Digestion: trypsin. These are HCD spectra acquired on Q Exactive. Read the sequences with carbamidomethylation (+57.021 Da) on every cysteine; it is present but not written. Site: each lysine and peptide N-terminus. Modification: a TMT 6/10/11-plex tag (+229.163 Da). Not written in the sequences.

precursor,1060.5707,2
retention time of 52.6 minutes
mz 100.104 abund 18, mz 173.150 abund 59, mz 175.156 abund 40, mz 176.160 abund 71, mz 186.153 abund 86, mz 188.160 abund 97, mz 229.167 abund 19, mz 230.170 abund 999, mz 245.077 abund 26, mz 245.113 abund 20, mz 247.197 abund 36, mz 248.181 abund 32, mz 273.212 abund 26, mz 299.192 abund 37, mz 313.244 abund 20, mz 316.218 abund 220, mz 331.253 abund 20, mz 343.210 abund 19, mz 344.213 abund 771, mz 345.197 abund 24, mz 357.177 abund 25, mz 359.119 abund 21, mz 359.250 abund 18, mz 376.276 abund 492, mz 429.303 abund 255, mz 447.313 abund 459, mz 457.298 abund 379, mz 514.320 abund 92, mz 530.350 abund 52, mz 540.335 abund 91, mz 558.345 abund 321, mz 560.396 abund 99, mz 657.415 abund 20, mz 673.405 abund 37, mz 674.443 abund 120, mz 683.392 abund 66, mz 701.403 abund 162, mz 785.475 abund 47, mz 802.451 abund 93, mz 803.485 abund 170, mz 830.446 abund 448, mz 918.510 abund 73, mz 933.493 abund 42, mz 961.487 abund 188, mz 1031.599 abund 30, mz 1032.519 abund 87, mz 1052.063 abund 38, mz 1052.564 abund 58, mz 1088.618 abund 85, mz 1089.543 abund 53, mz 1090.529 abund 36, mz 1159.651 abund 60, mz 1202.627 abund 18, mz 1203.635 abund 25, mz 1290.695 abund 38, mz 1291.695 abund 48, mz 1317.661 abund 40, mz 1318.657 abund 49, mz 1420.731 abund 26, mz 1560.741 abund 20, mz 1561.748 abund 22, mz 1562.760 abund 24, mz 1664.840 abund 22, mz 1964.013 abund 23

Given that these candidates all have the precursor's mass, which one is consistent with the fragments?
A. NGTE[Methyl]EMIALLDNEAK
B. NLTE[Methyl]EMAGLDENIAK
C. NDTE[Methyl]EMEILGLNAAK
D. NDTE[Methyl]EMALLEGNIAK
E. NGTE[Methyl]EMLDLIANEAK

Candidate B: NLTE[Methyl]EMAGLDENIAK. b and y ions matched to peaks: 7 for A, 21 for B, 4 for C, 6 for D and 3 for E.

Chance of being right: 0.90
Labelled peaks: 230.170: tag ion; 245.077: internal-DE; 245.113: internal-TE[Methyl]; 316.218: a1; 344.213: b1; 357.177: internal-ENI; 359.119: internal-DEN; 359.250: y1-NH3; 376.276: y1; 429.303: a2; 447.313: y2; 457.298: b2; 530.350: a3; 540.335: b3-H2O; 558.345: b3; 560.396: y3; 657.415: y4-NH3; 673.405: a4; 674.443: y4; 683.392: b4-H2O; 701.403: b4; 785.475: y5-H2O; 802.451: a5; 803.485: y5; 830.446: b5; 918.510: y6; 933.493: a6; 961.487: b6; 1031.599: y7; 1032.519: b7; 1052.063: parent-NH3(2+); 1052.564: parent-NH3(2+)+i; 1088.618: y8; 1089.543: b8; 1159.651: y9; 1202.627: b9; 1203.635: b9+i; 1290.695: y10; 1291.695: y10+i; 1317.661: b10; 1318.657: b10+i; 1560.741: b12; 1561.748: b12+i; 1562.760: b12+2i